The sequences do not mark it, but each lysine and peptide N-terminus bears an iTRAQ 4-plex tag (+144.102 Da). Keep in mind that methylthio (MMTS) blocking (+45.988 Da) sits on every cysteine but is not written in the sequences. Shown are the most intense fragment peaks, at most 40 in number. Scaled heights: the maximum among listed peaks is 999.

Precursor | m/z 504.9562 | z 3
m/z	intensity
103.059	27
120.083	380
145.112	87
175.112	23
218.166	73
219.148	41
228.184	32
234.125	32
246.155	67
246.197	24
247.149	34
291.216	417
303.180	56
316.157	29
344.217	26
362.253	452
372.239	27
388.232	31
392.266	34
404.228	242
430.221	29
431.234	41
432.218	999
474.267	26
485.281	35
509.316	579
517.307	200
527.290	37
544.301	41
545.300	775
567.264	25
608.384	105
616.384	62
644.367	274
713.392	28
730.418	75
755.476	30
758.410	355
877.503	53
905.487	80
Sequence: TGEIVNFVFAK [very strong]
Modified residues: only the fixed ones
Molecular formula: C66[13C]6H113N15[15N]2O18
Calculated monoisotopic mass: 1511.8591 Da
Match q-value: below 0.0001
Protein's organism: Acidithiobacillus ferrooxidans
Observed mass: 1511.847 Da
Order not shown by the fragments: none
Peaks accounted for:
103.059	27	unknown
120.083	380	imm. F
145.112	87	unknown
175.112	23	unknown
218.166	73	unknown
219.148	41	unknown
228.184	32	unknown
234.125	32	unknown
246.155	67	b1
246.197	24	unknown
247.149	34	unknown
291.216	417	y1
303.180	56	b2
316.157	29	unknown
344.217	26	unknown
362.253	452	y2
372.239	27	unknown
388.232	31	unknown
392.266	34	unknown
404.228	242	a3
430.221	29	unknown
431.234	41	unknown
432.218	999	b3
474.267	26	internal IVNF
485.281	35	unknown
509.316	579	y3
517.307	200	a4
527.290	37	b4-H2O
544.301	41	unknown
545.300	775	b4
567.264	25	unknown
608.384	105	y4
616.384	62	unknown
644.367	274	b5
713.392	28	unknown
730.418	75	a6
755.476	30	unknown
758.410	355	b6
877.503	53	unknown
905.487	80	b7

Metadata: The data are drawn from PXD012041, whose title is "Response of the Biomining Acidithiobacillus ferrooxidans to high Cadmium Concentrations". The biological material was derived from Acidithiobacillus ferrooxidans ATCC 53993. Recorded for this sample: strain: ATCC 53993; material: cells; itraq mix: control (114), adapted to 100 mM CdSO4 (115), 60 min shock in 75 mM CdSO4 (116). Proteolysis: trypsin. Run on TripleTOF 5600.